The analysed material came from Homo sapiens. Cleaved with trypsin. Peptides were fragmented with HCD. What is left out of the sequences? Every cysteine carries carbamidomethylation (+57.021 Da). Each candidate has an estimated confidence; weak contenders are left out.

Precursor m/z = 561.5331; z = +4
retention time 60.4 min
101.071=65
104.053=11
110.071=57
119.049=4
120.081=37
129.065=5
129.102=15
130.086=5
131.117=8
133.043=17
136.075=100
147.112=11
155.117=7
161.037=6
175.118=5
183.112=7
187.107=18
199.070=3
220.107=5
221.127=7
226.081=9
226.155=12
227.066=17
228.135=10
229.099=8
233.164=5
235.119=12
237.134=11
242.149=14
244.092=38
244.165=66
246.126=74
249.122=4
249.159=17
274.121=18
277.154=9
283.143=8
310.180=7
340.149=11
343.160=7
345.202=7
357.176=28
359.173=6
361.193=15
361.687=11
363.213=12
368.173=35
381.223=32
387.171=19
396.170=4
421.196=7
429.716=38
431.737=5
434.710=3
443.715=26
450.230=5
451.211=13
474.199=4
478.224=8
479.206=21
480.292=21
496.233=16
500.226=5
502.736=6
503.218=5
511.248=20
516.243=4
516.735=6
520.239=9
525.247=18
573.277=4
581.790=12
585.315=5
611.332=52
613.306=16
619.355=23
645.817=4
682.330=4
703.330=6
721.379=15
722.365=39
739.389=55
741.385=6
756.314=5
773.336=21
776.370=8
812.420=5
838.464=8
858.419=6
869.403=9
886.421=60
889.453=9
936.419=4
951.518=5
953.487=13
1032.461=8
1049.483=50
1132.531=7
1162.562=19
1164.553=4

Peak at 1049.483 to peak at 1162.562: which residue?
Here the gap is 113.079, a match for leucine or isoleucine (L/I) with its residue mass of 113.084.

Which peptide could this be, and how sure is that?
#1 CLFTHNIYLQDVQMVHPK [firm, 99%]

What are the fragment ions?
- 101.071: immonium Q
- 104.053: immonium M
- 110.071: immonium H
- 120.081: immonium F
- 129.102: y1-H2O
- 130.086: y1-NH3
- 133.043: a1
- 136.075: immonium Y
- 147.112: y1
- 221.127: internal FT-CO
- 226.155: y2-H2O
- 228.135: internal NI
- 235.119: internal HP
- 237.134: internal VH
- 242.149: internal LQ
- 244.092: internal QD
- 244.165: y2
- 246.126: a2
- 249.122: internal FT
- 249.159: internal IY-CO
- 274.121: b2
- 277.154: internal IY
- 343.160: internal QDV
- 357.176: internal LQD
- 359.173: internal VQM
- 361.687: y6-NH3^2
- 363.213: y3-H2O
- 368.173: internal MVH
- 381.223: y3
- 387.171: b6^2
- 434.710: b7-H2O^2
- 443.715: b7^2
- 474.199: internal DVQM
- 480.292: y4
- 496.233: internal QMVH
- 500.226: internal FTHN
- 516.243: b8-H2O^2
- 516.735: b8-NH3^2
- 520.239: internal YLQD
- 525.247: b8^2
- 573.277: b9-NH3^2
- 581.790: b9^2
- 611.332: y5
- 645.817: b10^2
- 703.330: b11^2
- 722.365: y6-NH3
- 739.389: y6
- 756.314: b6-NH3
- 773.336: b6
- 838.464: y7
- 869.403: b7-NH3
- 886.421: b7
- 953.487: y8
- 1032.461: b8-NH3
- 1049.483: b8
- 1162.562: b9

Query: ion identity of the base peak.
m/z 136.075 = immonium Y; the immonium ion of tyrosine.

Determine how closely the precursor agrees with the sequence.
From the calculated m/z, 561.5330, an error of +0.3 ppm follows.